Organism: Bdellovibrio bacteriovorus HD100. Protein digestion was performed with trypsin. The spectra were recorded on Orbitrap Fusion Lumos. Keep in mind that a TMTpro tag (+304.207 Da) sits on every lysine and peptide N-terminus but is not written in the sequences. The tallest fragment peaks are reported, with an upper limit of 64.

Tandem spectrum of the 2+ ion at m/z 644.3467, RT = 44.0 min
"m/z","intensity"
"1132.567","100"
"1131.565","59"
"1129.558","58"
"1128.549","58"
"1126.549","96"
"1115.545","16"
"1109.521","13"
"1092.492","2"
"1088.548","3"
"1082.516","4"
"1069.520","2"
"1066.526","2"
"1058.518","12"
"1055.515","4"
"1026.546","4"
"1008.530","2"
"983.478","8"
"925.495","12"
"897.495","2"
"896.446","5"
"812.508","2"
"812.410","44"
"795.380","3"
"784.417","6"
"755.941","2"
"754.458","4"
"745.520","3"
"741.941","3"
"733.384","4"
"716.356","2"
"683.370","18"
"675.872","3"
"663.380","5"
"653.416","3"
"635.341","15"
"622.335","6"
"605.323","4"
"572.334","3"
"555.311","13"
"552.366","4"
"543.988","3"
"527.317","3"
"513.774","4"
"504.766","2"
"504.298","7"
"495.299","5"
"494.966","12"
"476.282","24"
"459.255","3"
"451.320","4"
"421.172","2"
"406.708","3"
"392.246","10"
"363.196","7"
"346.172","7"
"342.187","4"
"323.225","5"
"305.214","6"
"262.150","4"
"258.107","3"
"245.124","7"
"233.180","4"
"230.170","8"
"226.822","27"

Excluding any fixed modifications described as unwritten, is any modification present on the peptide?
No, none to report.

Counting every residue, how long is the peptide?
Its length is 8 residues.

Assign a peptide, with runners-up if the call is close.
SYQELTSR (prob. 99%)

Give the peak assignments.
y2-NH3 at 245.124 | y2 at 262.150 | tag ion at 305.214 | y3-NH3 at 346.172 | y3 at 363.196 | b1 at 392.246 | internal YQE at 421.172 | y4-NH3 at 459.255 | y4 at 476.282 | a2 at 527.317 | b2 at 555.311 | y5 at 605.323 | precursor-H2O 2+ at 635.341 | b3 at 683.370 | y6-NH3 at 716.356 | y6 at 733.384 | a4 at 784.417 | b4-NH3 at 795.380 | b4 at 812.410 | y7 at 896.446 | a5 at 897.495 | b5 at 925.495 | b6-H2O at 1008.530 | b6 at 1026.546

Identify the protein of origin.
Tryptophan halogenase (prnA, Q6MN71), residues 491 to 498.

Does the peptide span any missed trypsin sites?
No missed cleavages.